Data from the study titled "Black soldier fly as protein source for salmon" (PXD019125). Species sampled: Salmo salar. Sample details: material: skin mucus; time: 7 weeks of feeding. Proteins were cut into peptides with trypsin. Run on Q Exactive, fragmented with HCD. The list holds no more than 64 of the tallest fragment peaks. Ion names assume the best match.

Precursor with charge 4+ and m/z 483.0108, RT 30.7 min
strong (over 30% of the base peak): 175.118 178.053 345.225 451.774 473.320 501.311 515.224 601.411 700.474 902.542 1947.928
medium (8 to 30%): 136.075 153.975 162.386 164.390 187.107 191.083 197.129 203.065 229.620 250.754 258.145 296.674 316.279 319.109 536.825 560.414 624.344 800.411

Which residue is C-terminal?
Arginine, i.e. R.

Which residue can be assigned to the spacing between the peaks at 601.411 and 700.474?
The spacing comes out at 99.063. That corresponds to valine (V), residue mass 99.068.

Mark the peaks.
y_1: 175.118
y_3: 345.225
y_4: 473.320
y_5: 601.411
y_6: 700.474
y_8: 902.542
y_8^2: 451.774
y_9^2: 501.311
y_10^2: 536.825
b_5: 515.224
int. VS: 187.107
int. SD: 203.065
int. AVS: 258.145

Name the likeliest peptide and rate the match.
APSMQLNDAVSDVKKGIR, 0.99

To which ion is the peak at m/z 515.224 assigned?
Ion b_5 is the peak at m/z 515.224: the first 5 residues (APSMQ), charge 1+.

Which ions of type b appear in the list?
b5.

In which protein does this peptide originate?
Adenylate kinase 2, mitochondrial (KAD2, B9EQG9), residues 2 to 19; number of other genes with the same peptide: 1.